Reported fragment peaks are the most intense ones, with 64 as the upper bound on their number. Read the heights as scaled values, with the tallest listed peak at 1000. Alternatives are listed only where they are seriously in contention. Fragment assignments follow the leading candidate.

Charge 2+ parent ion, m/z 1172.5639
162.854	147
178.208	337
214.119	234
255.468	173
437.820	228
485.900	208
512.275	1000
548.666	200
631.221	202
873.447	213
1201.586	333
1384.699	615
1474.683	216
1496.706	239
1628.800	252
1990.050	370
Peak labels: 214.119 is b2, 512.275 is y4, 1384.699 is y12
Top hit: VNEFNNNQALEQAFNVYTTK (confidence 60%); alternatively another sequence or form (confidence 40%)

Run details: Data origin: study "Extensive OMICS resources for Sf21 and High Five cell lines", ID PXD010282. Species listed for the study: Spodoptera frugiperda and Trichoplusia ni. Sample details: strain: High Five; material: cells; extract: tryptic peptides, high pH reversed-phase prefractionated; method: MaxQuant Andromeda peak list, HCD FTMS. Proteolytic enzyme: trypsin. Note that fragments of known charge are reported as if singly charged.